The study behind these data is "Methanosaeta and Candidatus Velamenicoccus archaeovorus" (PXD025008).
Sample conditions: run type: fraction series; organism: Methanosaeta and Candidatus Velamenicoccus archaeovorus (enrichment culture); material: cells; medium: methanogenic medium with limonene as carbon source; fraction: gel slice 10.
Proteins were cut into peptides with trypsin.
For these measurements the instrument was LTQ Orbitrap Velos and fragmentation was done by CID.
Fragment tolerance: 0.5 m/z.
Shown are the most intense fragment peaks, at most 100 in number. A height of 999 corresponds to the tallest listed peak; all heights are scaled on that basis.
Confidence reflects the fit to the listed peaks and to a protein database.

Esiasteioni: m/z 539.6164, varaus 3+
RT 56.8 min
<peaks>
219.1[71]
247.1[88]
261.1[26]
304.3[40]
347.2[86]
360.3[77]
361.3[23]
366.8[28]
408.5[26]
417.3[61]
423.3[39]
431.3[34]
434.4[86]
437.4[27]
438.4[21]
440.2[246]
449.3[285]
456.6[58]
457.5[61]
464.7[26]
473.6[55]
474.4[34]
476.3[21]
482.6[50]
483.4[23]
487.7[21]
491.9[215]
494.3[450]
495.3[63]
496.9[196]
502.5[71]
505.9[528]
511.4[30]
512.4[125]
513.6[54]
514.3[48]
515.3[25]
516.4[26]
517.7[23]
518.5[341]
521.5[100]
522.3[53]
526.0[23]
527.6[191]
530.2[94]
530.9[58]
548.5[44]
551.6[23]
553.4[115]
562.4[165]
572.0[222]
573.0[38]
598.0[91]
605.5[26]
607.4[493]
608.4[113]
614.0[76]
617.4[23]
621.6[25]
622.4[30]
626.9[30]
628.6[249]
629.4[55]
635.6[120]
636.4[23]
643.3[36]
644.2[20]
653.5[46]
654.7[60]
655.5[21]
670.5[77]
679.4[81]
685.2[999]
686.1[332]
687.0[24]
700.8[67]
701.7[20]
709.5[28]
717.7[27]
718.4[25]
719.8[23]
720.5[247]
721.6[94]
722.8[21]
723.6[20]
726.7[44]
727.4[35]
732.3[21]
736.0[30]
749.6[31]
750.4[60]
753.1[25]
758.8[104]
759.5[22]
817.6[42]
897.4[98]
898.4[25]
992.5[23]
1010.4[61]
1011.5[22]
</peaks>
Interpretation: TAHLPDDM[Oxidation]LLFSIK, 0.99
Formula: C73H117N17O22S
Calculated monoisotopic mass: 1615.8280 Da
Precursor error: -0.4 ppm
Share of listed intensity explained: 43%
Backbone bonds with an ion: 9 of 13
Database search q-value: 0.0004
Precursor neutral mass: 1615.827 Da
Residues the ladder does not order: A2-L4, P5-D6, I13-K14
Fragment annotation: 505.9 b9++ | 607.4 y5 | 494.3 y4 | 449.3 b8++ | 720.5 y6 | 440.2 b8-H2O++ | 491.9 y8++ | 496.9 b9-H2O++ | 562.4 b10++ | 553.4 b10-H2O++ | 608.4 y5 isotope | 758.8 y13++ | 897.4 b8 | 721.6 y6 isotope | 598.0 y10++ | 347.2 y3 | 434.4 y7++ | 679.4 b12++ | 495.3 y4 isotope | 1010.4 b9 | 750.4 b7 | 423.3 b4 | 898.4 b8 isotope | 617.4 b6-H2O | 1011.5 b9 isotope